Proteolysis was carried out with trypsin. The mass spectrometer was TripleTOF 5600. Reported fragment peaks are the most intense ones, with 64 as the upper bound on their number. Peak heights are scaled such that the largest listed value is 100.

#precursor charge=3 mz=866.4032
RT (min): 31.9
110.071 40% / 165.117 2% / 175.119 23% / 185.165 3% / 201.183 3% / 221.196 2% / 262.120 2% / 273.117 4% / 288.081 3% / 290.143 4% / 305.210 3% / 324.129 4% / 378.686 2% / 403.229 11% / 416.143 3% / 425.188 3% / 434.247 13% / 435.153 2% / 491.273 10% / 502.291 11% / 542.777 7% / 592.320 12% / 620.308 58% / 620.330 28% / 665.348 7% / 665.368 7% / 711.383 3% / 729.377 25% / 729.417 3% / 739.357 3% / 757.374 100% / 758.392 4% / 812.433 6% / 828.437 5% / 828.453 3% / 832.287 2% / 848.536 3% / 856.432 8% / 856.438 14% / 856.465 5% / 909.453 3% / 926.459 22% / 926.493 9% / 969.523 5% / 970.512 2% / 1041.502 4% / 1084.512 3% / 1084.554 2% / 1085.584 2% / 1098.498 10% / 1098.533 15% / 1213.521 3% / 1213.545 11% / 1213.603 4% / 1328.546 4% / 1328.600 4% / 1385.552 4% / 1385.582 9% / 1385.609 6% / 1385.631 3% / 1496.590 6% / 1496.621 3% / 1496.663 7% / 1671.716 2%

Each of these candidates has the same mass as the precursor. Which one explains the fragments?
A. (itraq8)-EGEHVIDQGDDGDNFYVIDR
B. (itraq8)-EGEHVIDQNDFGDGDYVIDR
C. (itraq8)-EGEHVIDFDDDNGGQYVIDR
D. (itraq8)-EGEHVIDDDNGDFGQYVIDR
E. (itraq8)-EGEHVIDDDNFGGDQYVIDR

The answer is A. For the b and y ions, the match counts are 21 for A, 14 for B, 13 for C, 13 for D and 13 for E.

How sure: 99%
Labelled peaks:
imm. H 110.07
y(1) 175.12
int. NF 262.12
y(2)-NH3 273.12
int. GDD 288.08
y(2) 290.14
cleaved tag 305.21
int. GEH 324.13
y(3) 403.23
int. DQGD 416.14
b(1) 434.25
b(2) 491.27
y(4) 502.29
b(7)^2 542.78
a(3) 592.32
b(3) 620.33
y(5) 665.37
a(4) 729.38
b(4)-H2O 739.36
b(4) 757.37
y(6) 812.43
a(5) 828.45
b(5) 856.44
y(7)-NH3 909.45
y(7) 926.46
b(6) 969.52
y(8) 1041.50
b(7) 1084.55
y(9) 1098.53
y(10) 1213.55
y(11) 1328.60
y(12) 1385.61
y(13)-NH3 1496.62
b(13) 1671.72